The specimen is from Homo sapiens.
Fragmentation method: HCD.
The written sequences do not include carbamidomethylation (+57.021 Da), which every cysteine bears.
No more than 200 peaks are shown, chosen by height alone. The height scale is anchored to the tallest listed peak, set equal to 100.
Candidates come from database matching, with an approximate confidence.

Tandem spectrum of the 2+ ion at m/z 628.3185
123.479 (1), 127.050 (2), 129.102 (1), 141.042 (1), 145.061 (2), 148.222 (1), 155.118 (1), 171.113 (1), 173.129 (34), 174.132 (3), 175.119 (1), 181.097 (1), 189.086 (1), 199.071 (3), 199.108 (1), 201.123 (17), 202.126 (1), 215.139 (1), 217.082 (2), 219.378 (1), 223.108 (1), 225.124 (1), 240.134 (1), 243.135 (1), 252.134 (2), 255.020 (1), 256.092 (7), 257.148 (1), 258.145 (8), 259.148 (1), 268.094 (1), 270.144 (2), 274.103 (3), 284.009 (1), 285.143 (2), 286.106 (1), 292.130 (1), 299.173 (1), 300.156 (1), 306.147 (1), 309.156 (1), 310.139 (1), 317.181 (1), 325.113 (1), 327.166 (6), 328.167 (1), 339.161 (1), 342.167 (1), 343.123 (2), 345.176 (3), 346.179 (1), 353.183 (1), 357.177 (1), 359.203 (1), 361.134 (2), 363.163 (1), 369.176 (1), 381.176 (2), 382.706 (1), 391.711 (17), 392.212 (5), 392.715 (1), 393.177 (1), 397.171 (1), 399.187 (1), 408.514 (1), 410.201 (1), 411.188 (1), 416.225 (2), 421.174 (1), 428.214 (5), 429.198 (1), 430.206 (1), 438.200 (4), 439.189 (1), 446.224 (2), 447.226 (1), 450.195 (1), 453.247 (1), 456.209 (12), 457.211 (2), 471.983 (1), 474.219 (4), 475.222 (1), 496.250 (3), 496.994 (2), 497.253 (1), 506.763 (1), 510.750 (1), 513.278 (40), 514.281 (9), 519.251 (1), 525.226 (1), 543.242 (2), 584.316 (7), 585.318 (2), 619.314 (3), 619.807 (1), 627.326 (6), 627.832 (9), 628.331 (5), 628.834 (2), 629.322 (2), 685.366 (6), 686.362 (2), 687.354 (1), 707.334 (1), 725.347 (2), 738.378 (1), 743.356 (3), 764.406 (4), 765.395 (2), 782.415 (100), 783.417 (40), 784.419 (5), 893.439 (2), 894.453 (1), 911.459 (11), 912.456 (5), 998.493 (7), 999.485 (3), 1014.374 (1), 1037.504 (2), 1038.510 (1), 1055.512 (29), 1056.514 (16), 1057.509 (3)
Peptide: SLGSEPTAPGPSR
How sure: 99%
Modified residues: none
Molecular formula: C52H86N16O20
Precursor mass error: +1.6 ppm
Cleavages seen: 10 of 12
Source protein: Prickle planar cell polarity protein 3 (PRICKLE3, O43900)
Position in protein: 367-379
Taxon: Homo sapiens
Measured neutral mass: 1254.622 Da
Stretches of unproven order: S1-L2, P11-S12
Annotation:
- int(GS-H2O), 127.05
- int(GS), 145.06
- int(LG), 171.11
- a2, 173.13
- a2 13C, 174.13
- y1, 175.12
- int(PT-H2O), 181.10
- int(SE-CO), 189.09
- int(SE-H2O), 199.07
- int(PT), 199.11
- b2, 201.12
- b2 13C, 202.13
- int(SE), 217.08
- b3-H2O, 240.13
- int(PGP), 252.13
- int(GSE-H2O), 256.09
- b3, 258.15
- b3 13C, 259.15
- int(PTA), 270.14
- int(GSE), 274.10
- a4, 317.18
- b4-H2O, 327.17
- b4-H2O 13C, 328.17
- b4, 345.18
- b4 13C, 346.18
- y3, 359.20
- y8-H2O^2, 382.71
- y8^2, 391.71
- y8^2 13C, 392.21
- y8^2 13C2, 392.72
- int(EPTA), 399.19
- y4, 416.23
- a5, 446.22
- a5 13C, 447.23
- b5-H2O, 456.21
- b5-H2O 13C, 457.21
- b5, 474.22
- b5 13C, 475.22
- y5-NH3, 496.25
- y5-NH3 13C, 497.25
- y5, 513.28
- y5 13C, 514.28
- y11-H2O^2, 519.25
- y6, 584.32
- y6 13C, 585.32
- p-H2O^2, 619.31
- p-NH3^2, 619.81
- y7, 685.37
- b8-H2O, 725.35
- b8, 743.36
- y8-H2O, 764.41
- y8-NH3, 765.40
- y8, 782.42
- y8 13C, 783.42
- y8 13C2, 784.42
- y9-H2O, 893.44
- y9, 911.46
- y9 13C, 912.46
- y10, 998.49
- y11-H2O, 1037.50
- y11-H2O 13C, 1038.51
- y11, 1055.51
- y11 13C, 1056.51
- y11 13C2, 1057.51